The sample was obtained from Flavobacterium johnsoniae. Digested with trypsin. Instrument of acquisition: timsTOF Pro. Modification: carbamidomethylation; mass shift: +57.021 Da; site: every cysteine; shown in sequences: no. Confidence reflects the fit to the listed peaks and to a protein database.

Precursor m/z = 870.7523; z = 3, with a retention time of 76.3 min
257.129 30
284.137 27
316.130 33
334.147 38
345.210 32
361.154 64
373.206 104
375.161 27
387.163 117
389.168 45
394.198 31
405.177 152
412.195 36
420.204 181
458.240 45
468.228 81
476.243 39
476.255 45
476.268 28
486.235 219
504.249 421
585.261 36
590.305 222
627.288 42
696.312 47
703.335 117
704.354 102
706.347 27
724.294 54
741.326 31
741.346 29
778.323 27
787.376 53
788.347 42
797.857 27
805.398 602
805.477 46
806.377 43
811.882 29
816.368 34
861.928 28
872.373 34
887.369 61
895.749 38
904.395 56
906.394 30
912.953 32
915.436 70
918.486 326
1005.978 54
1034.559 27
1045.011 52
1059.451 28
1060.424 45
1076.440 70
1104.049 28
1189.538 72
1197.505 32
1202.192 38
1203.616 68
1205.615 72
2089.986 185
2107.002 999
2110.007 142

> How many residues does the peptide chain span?
The peptide has 23 residues.

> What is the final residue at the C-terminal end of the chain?
It is arginine (R).

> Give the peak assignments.
2107.002 -> y18, 805.398 -> y7, 504.249 -> b5, 918.486 -> y8, 590.305 -> y5, 486.235 -> b5-H2O, 2089.986 -> y18-NH3, 420.204 -> y3, 405.177 -> b4, 387.163 -> b4-H2O, 373.206 -> int(TTAV), 704.354 -> y6, 915.436 -> b8, 1203.616 -> y11, 787.376 -> b7, 1045.011 -> y18-H2O++, 476.255 -> a5, 627.288 -> int(PWQSQ), 334.147 -> b3, 412.195 -> int(PWQ), 316.130 -> b3-H2O, 741.326 -> int(PWQSQN), 394.198 -> y7-H2O++, 284.137 -> int(PW)

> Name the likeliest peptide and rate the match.
MTTAVPWQSQNYGDLITNGINMR
Match confidence: 0.99
Alternatives: none

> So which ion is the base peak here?
The peak at m/z 2107.002 comes from y18, that is, the last 18 residues (PWQSQNYGDLITNGINMR), charge 1+.

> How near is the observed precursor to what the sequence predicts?
The calculated value is m/z 870.7528, and the resulting error is -0.6 ppm.

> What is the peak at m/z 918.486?
The annotation at m/z 918.486 is y8, which stands for the last 8 residues (ITNGINMR), charge 1+.